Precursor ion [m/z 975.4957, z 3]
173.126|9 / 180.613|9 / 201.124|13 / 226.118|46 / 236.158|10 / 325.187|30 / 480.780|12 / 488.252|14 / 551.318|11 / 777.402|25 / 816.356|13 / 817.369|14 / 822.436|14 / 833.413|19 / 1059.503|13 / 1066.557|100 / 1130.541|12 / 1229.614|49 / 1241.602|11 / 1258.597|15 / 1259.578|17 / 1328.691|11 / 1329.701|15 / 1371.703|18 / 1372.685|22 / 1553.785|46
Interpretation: TVLELM[Dioxidation]NPEAQLPQVYPFAAELYQK - probable
Mods: dioxidation on M6
Formula: C134H206N30O41S
Calculated mass: 2923.4677 Da
Precursor error: -0.8 ppm
Precursor neutral mass: 2923.465 Da
Order taken from the database: T1-V2, L3-N7, P8-E9, P13-Q14, P17-F18, A19-E21, L22-K25
Explained peaks: 173.126 [a2]; 201.124 [b2]; 226.118 [internal PQ]; 325.187 [internal PQV]; 488.252 [internal PQVY]; 551.318 [y4]; 777.402 [y13²⁺]; 822.436 [y7]; 833.413 [b7]; 1059.503 [b9]; 1066.557 [y9]; 1130.541 [b10]; 1229.614 [y10]; 1258.597 [b11]; 1328.691 [y11]; 1329.701 [y11+i]; 1553.785 [y13]

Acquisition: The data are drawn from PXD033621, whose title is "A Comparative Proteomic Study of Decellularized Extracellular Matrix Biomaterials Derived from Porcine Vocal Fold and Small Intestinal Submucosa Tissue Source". Species: Sus scrofa. The sample: material: small intestinal submucosa; treatment: decellularized (commercial). The enzyme used for digestion was trypsin. The mass spectrometer used for acquisition was Orbitrap Fusion.